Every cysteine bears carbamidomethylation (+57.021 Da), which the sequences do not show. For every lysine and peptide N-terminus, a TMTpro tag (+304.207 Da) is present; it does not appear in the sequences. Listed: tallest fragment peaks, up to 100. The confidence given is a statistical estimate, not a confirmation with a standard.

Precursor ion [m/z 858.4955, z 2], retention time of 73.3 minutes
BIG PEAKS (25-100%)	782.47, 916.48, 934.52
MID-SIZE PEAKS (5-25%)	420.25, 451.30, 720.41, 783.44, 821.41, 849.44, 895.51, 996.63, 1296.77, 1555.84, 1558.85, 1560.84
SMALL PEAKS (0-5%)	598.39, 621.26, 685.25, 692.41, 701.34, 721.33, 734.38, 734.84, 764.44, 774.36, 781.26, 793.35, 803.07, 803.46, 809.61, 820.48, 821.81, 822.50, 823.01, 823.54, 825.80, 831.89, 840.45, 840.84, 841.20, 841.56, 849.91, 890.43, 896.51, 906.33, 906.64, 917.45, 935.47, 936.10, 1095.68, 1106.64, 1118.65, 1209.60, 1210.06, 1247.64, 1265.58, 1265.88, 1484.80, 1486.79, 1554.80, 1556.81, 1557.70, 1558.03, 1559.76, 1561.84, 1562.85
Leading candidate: DSNVTIPSFK (almost certain)
PTMs: only the fixed ones
Calculated mass: 1714.9751 Da
Error: +0.8 ppm
Share of listed intensity explained: 74%
Bonds covered: 8 of 9
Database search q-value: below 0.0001
Protein: Cell envelope-associated transcriptional attenuator LytR-CpsA-Psr (KY5_3213, A0A291Q945)
Position in protein: 233-242
Taxon: Streptomyces formicae
Observed mass: 1714.976 Da
What each peak is: {"420.25": "b1", "451.30": "y1", "598.39": "y2", "621.26": "b3", "692.41": "a4", "720.41": "b4", "721.33": "b4 M+1", "764.44": "y4-H2O", "782.47": "y4", "783.44": "y4 M+1", "803.46": "b5-H2O", "821.41": "b5", "849.44": "p-H2O++", "895.51": "y5", "896.51": "y5 M+1", "916.48": "b6-H2O", "934.52": "b6", "935.47": "b6 M+1", "996.63": "y6", "1118.65": "b8", "1209.60": "y8", "1296.77": "y9"}

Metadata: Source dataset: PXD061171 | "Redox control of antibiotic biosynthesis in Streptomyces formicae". Biological source: Streptomyces formicae. Experimental condition: material: whole-cell biomass; medium: SFM agar; time: 5 days growth. Proteolysis was carried out with trypsin. Tandem mass spectra were obtained on Orbitrap Eclipse by means of CID fragmentation. Fragments were measured at unit resolution, so match them within 0.5 m/z.